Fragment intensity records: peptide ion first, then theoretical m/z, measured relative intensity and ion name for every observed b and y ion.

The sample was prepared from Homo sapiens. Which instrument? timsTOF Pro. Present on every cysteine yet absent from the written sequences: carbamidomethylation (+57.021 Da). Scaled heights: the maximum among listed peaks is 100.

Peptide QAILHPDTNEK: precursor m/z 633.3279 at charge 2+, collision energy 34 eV
- 313.187 90 = b3
- 390.198 69 = y3
- 491.246 41 = y4
- 563.330 43 = b5
- 606.273 39 = y5
- 660.383 55 = b6
- 703.326 100 = y6
- 775.410 45 = b7
- 840.385 43 = y7
- 876.457 45 = b8
- 953.469 49 = y8
- 1066.553 44 = y9
- 1119.543 56 = b10
- 1137.590 69 = y10

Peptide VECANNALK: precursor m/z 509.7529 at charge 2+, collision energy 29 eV
- 445.277 71 = y4
- 559.320 46 = y5
- 630.357 100 = y6
- 688.272 60 = b6
- 790.388 43 = y7
- 919.430 77 = y8

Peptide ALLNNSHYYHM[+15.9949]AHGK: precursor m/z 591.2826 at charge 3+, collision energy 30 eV
- 341.193 68 = y3
- 412.230 62 = y4
- 559.266 41 = y5
- 580.259 90 = y9^2+
- 623.775 100 = y10^2+
- 680.796 76 = y11^2+
- 696.325 68 = y6
- 737.818 76 = y12^2+
- 794.360 91 = y13^2+
- 859.388 41 = y7
- 1022.451 49 = y8

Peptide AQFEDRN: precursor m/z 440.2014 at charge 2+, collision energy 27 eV
- 289.162 99 = y2
- 404.189 100 = y3
- 533.231 59 = y4
- 680.300 97 = y5
- 808.358 31 = y6

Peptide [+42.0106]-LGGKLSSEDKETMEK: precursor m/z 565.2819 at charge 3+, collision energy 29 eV
- 383.194 91 = y6^2+
- 407.196 38 = y3
- 440.708 89 = y7^2+
- 508.244 66 = y4
- 529.280 100 = b10^2+
- 548.745 69 = y9^2+
- 593.801 35 = b11^2+
- 637.286 47 = y5
- 644.325 70 = b12^2+
- 709.845 74 = b13^2+
- 765.381 77 = y6
- 774.367 58 = b14^2+
- 880.408 83 = y7
- 929.457 74 = b9
- 1009.451 38 = y8
- 1096.483 30 = y9
- 1183.515 18 = y10